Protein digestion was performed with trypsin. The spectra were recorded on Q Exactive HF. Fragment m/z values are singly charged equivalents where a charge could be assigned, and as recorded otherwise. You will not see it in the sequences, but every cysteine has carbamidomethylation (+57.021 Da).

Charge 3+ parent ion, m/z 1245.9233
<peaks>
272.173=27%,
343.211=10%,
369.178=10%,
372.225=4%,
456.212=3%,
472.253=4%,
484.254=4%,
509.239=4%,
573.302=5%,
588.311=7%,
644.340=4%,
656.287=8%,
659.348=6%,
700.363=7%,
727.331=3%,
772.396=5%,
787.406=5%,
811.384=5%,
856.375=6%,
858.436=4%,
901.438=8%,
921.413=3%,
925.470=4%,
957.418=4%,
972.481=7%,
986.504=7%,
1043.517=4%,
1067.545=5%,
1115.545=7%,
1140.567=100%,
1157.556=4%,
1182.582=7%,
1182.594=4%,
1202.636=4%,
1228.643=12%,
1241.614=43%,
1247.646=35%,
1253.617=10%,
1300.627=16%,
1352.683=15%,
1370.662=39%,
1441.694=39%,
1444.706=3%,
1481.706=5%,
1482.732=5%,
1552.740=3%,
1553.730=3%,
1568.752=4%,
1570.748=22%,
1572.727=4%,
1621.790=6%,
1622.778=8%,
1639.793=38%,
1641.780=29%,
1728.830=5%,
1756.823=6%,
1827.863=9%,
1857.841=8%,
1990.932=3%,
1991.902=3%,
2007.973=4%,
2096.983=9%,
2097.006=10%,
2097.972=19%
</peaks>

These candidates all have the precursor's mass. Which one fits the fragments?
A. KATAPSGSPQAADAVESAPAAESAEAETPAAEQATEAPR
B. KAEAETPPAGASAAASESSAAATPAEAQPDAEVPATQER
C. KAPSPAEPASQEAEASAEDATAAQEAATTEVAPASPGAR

Chosen: A (KATAPSGSPQAADAVESAPAAESAEAETPAAEQATEAPR). Totals of matched b and y ions: 29 for A, 2 for B and 1 for C.

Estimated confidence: 99%
Fragment assignments:
mz,ion
272.173,y2
343.211,y3
369.178,int(PAAE)
372.225,b4
456.212,int(PAAES)
472.253,y4
573.302,y5
644.340,y6
700.363,b8
772.396,y7
811.384,b18-H2O++
901.438,y8
925.470,b10
972.481,y9
1043.517,y10
1067.545,b12
1140.567,y11
1182.582,b13
1241.614,y12
1253.617,b14
1352.683,b15
1370.662,y13
1441.694,y14
1481.706,b16
1552.740,y15-H2O
1553.730,y15-NH3
1568.752,b17
1570.748,y15
1621.790,b18-H2O
1622.778,b18-NH3
1639.793,b18
1641.780,y16
1728.830,y17
1857.841,y18
1990.932,b22-NH3
2007.973,b22
2096.983,y21
2097.972,y21 13C